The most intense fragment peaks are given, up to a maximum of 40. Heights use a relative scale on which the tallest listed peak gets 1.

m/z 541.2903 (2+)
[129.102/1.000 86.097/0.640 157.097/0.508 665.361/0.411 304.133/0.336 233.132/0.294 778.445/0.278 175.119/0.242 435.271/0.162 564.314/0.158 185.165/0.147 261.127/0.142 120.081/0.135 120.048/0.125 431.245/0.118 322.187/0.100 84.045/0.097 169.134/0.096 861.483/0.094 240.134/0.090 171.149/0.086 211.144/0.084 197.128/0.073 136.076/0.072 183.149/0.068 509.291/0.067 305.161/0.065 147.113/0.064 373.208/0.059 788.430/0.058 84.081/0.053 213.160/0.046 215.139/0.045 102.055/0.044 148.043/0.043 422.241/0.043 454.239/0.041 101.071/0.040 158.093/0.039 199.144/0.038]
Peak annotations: 175.119 y1, 322.187 y2, 435.271 y3, 564.314 y4, 665.361 y5, 778.445 y6, 157.097 b2, 304.133 b3, 158.093 y1-17, 305.161 y2-17, 861.483 y7-64, 454.239 y7-18^2, 240.134 b3-64, 129.102 a2, 509.291 prec-64^2, 197.128 internal LT-18, 215.139 internal LT, 233.132 internal M[+15.9949]L-28, 261.127 internal M[+15.9949]L, 84.045 imm E-18, 86.097 imm L/I, 102.055 imm E, 120.081 imm F
Best match: GVM[+15.9949]LTELFR
Est. probability: 99%
Modified residues: oxidation on M3
Molecular formula: C48H80N12O14S
Monoisotopic mass: 1080.5638 Da
Precursor error: +2.1 ppm
Matched intensity: 80%

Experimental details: The biological source of the sample is Aliivibrio salmonicida LFI1238. Digest: trypsin. MS2 spectra: HCD, acquired on Q Exactive.